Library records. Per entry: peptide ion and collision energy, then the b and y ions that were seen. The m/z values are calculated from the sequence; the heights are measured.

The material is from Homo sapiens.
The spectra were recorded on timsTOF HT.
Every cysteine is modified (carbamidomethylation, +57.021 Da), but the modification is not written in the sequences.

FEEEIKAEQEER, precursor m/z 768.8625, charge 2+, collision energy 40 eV
- 277.118 (788) = b2
- 406.161 (859) = b3
- 535.203 (1000) = b4
- 561.263 (917) = y4
- 690.305 (388) = y5
- 761.342 (494) = y6
- 847.420 (459) = b7
- 889.437 (812) = y7
- 1002.521 (765) = y8
- 1233.563 (447) = b10
- 1260.607 (365) = y10

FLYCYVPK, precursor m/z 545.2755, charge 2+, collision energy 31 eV
- 343.234 (852) = y3
- 506.297 (1000) = y4
- 666.328 (297) = y5
- 829.391 (406) = y6
- 942.475 (416) = y7

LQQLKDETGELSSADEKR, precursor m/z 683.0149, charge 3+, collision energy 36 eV
- 242.150 (509) = b2
- 303.214 (352) = y2
- 353.180 (521) = y6++
- 370.208 (552) = b3
- 396.696 (521) = y7++
- 432.257 (394) = y3
- 453.238 (849) = y8++
- 478.756 (661) = b8++
- 483.293 (249) = b4
- 547.283 (303) = y4
- 571.788 (667) = b10++
- 596.794 (430) = y11++
- 618.321 (655) = y5
- 628.330 (279) = b11++
- 661.315 (709) = y12++
- 705.353 (733) = y6
- 726.414 (315) = b6
- 792.385 (479) = y7
- 839.418 (1000) = y15++
- 855.457 (388) = b7
- 903.447 (521) = y16++
- 905.469 (364) = y8
- 1034.511 (303) = y9
- 1142.569 (249) = b10
- 1436.650 (200) = y13